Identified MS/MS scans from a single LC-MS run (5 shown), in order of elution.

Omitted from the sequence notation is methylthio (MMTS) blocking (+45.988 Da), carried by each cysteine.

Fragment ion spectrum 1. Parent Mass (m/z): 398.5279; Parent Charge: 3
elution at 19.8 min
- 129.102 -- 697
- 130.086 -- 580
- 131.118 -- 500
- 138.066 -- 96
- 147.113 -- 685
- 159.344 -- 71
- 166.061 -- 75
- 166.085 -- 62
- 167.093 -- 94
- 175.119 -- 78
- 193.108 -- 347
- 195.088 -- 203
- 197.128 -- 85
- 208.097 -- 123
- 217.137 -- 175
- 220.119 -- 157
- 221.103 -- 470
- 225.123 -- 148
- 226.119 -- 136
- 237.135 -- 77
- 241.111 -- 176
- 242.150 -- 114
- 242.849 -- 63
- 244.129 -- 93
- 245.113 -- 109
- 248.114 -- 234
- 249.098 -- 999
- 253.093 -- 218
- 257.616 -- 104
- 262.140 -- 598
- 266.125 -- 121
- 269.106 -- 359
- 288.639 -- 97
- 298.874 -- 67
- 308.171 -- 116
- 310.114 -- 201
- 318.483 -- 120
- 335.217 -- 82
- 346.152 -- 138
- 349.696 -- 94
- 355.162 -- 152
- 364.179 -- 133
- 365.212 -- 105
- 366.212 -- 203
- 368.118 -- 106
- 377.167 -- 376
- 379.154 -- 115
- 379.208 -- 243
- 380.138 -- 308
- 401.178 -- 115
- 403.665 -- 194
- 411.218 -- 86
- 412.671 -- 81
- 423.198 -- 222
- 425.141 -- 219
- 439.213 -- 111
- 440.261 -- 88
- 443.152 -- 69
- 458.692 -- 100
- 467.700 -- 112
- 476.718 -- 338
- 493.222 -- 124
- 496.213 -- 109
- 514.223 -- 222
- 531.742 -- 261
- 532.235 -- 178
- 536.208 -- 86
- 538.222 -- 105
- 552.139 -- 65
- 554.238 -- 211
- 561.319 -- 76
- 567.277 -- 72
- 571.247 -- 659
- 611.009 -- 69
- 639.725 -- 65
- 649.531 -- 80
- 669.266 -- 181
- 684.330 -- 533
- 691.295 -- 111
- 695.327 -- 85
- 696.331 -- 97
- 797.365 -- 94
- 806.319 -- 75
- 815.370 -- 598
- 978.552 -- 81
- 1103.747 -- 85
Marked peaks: 129.102 y1-18; 130.086 y1-17; 147.113 y1; 225.123 b2-17; 242.150 b2; 244.129 y2-18; 245.113 y2-17; 257.616 y4^2; 262.140 y2; 308.171 internal LGH; 310.114 internal GHD; 368.118 internal HDD; 377.167 y3; 379.208 b3; 423.198 internal LGHD; 425.141 internal GHDD; 439.213 internal HMLG; 476.718 y8^2; 493.222 b4-17; 496.213 y4-18; 514.223 y4; 531.742 y9-18^2; 532.235 y9-17^2; 571.247 y5; 684.330 y6; 797.365 y7-18; 815.370 y7
Ranking:
- IQHMLGHDDK - very high
Molecular formula: C50H80N16O16S
Residues the ladder does not order: I1-Q2

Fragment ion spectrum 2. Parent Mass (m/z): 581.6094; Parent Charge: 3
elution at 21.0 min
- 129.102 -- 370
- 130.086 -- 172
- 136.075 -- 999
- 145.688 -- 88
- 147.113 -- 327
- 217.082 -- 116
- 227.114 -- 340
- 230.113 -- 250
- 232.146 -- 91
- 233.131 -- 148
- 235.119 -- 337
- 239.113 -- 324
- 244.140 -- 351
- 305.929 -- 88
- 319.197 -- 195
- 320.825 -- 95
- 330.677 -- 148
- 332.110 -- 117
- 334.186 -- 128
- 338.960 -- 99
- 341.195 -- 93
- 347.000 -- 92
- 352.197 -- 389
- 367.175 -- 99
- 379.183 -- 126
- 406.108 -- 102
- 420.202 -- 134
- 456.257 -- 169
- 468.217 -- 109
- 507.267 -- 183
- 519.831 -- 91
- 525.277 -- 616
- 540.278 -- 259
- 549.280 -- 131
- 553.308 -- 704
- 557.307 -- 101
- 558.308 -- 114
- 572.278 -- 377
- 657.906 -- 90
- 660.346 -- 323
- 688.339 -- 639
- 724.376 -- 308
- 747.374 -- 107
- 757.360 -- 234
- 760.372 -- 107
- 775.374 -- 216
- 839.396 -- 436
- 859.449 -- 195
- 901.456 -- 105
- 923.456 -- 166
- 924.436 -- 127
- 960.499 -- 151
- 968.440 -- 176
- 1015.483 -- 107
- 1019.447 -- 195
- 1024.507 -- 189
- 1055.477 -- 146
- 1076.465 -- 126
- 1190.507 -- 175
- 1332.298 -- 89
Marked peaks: 129.102 y1-18; 130.086 y1-17; 136.075 immonium Y; 147.113 y1; 217.082 internal SE; 227.114 b2-17; 235.119 internal PH; 244.140 b2; 319.197 y3; 332.110 internal SED; 334.186 y6^2; 341.195 b3; 379.183 b7-18^2; 420.202 y8^2; 456.257 y4; 507.267 b5-18; 525.277 b5; 553.308 y5; 660.346 a6; 688.339 b6; 724.376 y7; 747.374 a7; 757.360 b7-18; 775.374 b7; 839.396 y8; 968.440 y9; 1019.447 b9; 1055.477 y10; 1076.465 b10; 1190.507 b11
Ranking:
- SRPPSYSEDGNPHATK - very high
Molecular formula: C73H111N23O27
Residues the ladder does not order: S1-R2, P4-S5, A14-T15

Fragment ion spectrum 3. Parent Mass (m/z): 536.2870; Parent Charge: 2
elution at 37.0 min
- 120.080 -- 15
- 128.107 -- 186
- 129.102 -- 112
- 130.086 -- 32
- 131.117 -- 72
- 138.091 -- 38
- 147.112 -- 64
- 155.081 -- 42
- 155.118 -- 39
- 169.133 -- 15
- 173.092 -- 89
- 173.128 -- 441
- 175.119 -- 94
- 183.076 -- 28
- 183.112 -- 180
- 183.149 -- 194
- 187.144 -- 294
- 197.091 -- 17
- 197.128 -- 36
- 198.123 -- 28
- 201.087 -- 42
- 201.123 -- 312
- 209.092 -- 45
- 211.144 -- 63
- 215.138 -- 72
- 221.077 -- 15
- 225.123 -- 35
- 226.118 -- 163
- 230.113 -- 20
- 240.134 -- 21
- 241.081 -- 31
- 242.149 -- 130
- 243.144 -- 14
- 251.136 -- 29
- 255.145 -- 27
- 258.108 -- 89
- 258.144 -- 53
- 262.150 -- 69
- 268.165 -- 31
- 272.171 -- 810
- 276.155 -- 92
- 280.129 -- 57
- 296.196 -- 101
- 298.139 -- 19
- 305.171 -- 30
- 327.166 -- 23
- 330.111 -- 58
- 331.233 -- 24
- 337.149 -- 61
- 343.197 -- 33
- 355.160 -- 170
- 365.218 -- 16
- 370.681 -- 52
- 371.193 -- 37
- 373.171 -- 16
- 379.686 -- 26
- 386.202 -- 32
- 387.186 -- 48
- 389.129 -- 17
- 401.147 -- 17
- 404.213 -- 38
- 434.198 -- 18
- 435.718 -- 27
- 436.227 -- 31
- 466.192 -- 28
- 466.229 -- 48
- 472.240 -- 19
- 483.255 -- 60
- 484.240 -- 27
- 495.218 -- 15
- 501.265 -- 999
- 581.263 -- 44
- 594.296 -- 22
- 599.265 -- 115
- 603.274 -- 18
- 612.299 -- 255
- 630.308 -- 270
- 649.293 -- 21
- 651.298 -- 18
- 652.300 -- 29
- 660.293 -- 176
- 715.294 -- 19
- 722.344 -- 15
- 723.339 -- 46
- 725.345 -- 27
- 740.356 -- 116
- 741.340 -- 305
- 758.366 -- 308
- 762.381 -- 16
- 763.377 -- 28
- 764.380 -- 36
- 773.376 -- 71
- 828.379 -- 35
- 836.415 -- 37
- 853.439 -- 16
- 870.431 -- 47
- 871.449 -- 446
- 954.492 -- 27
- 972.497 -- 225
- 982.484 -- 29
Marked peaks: 129.102 y1-18; 130.086 y1-17; 147.112 y1; 173.128 a2; 183.112 b2-18; 187.144 internal TL-28; 197.128 internal TL-18; 198.123 internal PQ-28; 201.123 b2; 215.138 internal TL; 226.118 internal PQ; 230.113 internal QE-28; 242.149 internal LQ; 251.136 y4^2; 258.108 internal QE; 258.144 y2-18; 276.155 y2; 296.196 b3-18; 337.149 internal QEP-18; 343.197 internal TLQ; 355.160 internal QEP; 370.681 y6-18^2; 371.193 internal LQE; 379.686 y6^2; 386.202 y3-18; 387.186 y3-17; 404.213 y3; 436.227 y7^2; 472.240 internal TLQE; 483.255 y4-18; 484.240 y4-17; 501.265 y4; 612.299 y5-18; 630.308 y5; 740.356 y6-18; 741.340 y6-17; 758.366 y6; 853.439 y7-18; 871.449 y7; 954.492 y8-18; 972.497 y8
Ranking:
- VTLQEPQEK - very high
Molecular formula: C46H78N12O17
Residues the ladder does not order: none

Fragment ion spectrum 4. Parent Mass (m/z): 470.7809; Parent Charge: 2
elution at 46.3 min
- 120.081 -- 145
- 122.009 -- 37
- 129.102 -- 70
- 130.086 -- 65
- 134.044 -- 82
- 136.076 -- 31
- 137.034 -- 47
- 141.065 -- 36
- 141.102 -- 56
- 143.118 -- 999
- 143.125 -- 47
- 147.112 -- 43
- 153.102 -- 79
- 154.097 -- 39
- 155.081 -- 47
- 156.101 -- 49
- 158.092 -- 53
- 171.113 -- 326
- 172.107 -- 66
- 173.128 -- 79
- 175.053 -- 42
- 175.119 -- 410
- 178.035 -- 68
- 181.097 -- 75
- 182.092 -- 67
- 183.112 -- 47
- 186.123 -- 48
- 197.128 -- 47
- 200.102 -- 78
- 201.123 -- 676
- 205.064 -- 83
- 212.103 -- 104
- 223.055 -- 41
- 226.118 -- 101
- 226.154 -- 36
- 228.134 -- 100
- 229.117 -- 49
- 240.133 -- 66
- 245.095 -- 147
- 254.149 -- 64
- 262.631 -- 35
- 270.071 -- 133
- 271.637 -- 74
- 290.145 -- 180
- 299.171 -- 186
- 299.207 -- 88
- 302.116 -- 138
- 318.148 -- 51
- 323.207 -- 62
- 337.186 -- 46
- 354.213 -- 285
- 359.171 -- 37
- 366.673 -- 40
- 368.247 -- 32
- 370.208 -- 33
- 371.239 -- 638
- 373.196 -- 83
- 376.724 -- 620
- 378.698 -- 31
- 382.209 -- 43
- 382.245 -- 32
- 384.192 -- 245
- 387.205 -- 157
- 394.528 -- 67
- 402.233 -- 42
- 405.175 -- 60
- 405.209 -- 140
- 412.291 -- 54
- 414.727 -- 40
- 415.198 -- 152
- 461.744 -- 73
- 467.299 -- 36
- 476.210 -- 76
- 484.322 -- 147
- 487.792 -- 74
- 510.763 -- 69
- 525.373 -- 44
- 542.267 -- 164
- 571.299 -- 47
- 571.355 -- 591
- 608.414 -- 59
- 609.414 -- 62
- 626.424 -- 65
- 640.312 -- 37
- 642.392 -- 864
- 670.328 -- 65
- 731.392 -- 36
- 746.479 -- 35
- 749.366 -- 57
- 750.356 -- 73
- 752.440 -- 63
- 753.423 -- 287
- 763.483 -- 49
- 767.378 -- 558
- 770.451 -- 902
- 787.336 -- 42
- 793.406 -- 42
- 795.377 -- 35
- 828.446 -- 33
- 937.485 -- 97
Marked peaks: 143.118 a2; 153.102 b2-18; 158.092 y1-17; 171.113 b2; 172.107 internal QA-28; 173.128 internal SL-28; 175.119 y1; 183.112 internal SL-18; 197.128 internal PV; 200.102 internal QA; 201.123 internal SL; 228.134 internal VQ; 299.171 b3; 354.213 y3-17; 370.208 b4; 371.239 y3; 376.724 y7-18^2; 467.299 y4-17; 484.322 y4; 571.355 y5; 642.392 y6; 752.440 y7-18; 753.423 y7-17; 770.451 y7
Ranking:
- AVQASLPVR - very high
Molecular formula: C41H73N13O12
Residues the ladder does not order: A1-V2, P7-V8

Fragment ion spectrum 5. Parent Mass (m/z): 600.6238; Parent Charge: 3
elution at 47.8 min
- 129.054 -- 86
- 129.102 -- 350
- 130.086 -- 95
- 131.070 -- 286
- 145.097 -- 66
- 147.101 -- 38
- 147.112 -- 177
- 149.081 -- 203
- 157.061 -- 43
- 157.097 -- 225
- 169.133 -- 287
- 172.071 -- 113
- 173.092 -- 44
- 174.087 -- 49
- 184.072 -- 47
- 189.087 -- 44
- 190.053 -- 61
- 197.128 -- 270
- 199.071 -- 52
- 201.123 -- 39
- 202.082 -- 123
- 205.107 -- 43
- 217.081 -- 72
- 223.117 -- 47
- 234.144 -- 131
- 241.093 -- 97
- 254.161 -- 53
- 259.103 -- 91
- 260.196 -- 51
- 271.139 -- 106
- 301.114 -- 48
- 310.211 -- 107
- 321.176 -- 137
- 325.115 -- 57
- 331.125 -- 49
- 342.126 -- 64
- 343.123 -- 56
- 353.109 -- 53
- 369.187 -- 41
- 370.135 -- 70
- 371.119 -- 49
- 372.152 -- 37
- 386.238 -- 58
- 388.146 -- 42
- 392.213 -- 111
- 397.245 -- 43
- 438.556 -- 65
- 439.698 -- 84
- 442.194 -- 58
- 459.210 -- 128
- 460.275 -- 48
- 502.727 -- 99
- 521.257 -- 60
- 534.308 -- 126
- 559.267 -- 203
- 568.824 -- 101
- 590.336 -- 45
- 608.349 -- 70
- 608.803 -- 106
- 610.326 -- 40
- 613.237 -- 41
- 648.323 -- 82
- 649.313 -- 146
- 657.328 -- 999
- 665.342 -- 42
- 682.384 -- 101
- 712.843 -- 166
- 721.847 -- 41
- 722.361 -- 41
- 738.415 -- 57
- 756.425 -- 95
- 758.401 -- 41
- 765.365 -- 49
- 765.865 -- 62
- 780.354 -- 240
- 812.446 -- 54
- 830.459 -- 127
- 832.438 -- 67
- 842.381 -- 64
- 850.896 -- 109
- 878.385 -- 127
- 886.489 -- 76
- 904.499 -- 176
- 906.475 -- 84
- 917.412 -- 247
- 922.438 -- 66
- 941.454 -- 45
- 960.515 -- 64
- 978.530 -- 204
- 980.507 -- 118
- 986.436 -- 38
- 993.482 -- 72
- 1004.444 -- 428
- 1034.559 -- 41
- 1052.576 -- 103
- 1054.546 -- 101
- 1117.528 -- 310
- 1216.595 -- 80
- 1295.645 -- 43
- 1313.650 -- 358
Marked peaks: 129.102 a2; 130.086 y1-17; 147.112 y1; 157.097 b2; 169.133 internal PV-28; 172.071 internal GN; 174.087 internal NS-28; 184.072 internal NS-18; 189.087 internal SE-28; 197.128 internal PV; 199.071 internal SE-18; 201.123 internal LS; 202.082 internal NS; 217.081 internal SE; 234.144 y2; 241.093 internal GNS-18; 259.103 internal GNS; 271.139 b3; 310.211 internal PVL; 321.176 y3; 331.125 internal NSE; 388.146 internal GNSE; 392.213 y4; 397.245 internal PVLS; 459.210 y8^2; 502.727 y9^2; 521.257 y5; 559.267 y10^2; 608.803 y11^2; 648.323 y12-18^2; 649.313 y6; 657.328 y12^2; 665.342 internal PVLSHM; 712.843 y13-18^2; 721.847 y13^2; 765.365 y14^2; 765.865 y14^2 13C; 780.354 y7; 842.381 y16-17^2; 850.896 y16^2; 917.412 y8; 986.436 y9-18; 1004.444 y9; 1117.528 y10; 1216.595 y11; 1295.645 y12-18; 1313.650 y12
Ranking:
- VGNSEPVLSHMQEASSK - very high
Molecular formula: C74H122N22O28S
Residues the ladder does not order: none

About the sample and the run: The sample derives from Marchantia polymorpha. Proteins were cut into peptides with trypsin. The instrument in this experiment was Orbitrap Exploris 480; ions were fragmented by HCD.